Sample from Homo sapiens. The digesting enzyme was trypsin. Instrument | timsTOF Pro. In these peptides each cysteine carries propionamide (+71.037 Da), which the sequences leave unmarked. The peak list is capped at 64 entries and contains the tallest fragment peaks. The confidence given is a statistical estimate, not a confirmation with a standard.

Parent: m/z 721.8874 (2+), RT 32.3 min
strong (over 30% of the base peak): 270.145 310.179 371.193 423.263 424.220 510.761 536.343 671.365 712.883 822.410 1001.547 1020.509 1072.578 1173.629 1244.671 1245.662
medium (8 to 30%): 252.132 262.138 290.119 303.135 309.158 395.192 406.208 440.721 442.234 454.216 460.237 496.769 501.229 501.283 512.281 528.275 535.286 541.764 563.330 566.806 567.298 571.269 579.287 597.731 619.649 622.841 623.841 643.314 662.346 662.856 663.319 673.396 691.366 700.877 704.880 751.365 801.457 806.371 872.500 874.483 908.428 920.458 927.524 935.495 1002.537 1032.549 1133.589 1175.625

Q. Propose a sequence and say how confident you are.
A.
1. TPATAEAQHIIYK: high, 99%

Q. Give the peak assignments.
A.
| m/z | ion |
|---|---|
| 310.179 | y2 |
| 423.263 | y3 |
| 536.343 | y4 |
| 673.396 | y5 |
| 801.457 | y6 |
| 872.500 | y7 |
| 1001.547 | y8 |
| 501.283 | y8(2+) |
| 1072.578 | y9 |
| 1173.629 | y10 |
| 1244.671 | y11 |
| 622.841 | y11(2+) |
| 671.365 | y12(2+) |
| 270.145 | b3 |
| 371.193 | b4 |
| 442.234 | b5 |
| 571.269 | b6 |
| 454.216 | b9(2+) |
| 1020.509 | b10 |
| 510.761 | b10(2+) |
| 1133.589 | b11 |
| 567.298 | b11(2+) |
| 528.275 | y9-NH3(2+) |
| 662.346 | y12-H2O(2+) |
| 662.856 | y12-NH3(2+) |
| 252.132 | b3-H2O |
| 424.220 | b5-H2O |
| 712.883 | prec-H2O(2+) |

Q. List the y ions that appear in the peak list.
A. y2, y3, y4, y5, y6, y7, y8, y9, y10, y11 and y12.

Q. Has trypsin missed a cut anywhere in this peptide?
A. It has none.

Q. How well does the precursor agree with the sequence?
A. Calculated m/z: 721.8855; error: +2.6 ppm.